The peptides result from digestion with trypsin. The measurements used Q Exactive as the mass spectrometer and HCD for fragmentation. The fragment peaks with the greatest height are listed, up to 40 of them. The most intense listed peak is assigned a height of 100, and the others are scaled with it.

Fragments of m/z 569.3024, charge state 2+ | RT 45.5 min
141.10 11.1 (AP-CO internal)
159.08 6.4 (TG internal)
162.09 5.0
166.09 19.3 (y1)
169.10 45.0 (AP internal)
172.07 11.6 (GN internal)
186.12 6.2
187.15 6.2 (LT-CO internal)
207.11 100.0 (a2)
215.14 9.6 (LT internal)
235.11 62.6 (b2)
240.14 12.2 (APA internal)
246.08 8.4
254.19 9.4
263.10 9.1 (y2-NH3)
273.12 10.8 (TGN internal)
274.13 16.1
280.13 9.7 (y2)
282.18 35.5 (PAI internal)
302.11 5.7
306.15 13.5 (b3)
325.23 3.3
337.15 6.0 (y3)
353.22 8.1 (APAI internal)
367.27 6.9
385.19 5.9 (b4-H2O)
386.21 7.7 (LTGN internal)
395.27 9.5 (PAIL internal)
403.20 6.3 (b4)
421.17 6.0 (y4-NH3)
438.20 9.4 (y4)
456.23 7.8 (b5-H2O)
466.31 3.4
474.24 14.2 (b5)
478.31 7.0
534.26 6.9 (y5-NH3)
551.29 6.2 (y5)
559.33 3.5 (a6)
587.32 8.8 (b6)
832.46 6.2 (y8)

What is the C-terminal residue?
Phenylalanine, F.

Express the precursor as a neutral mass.
Using (m/z − 1.00728) × 2, the mass is 1136.590 Da.

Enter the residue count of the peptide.
The peptide is 11 residues long.

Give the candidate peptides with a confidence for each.
SFAPAILTGNF
Conf.: confident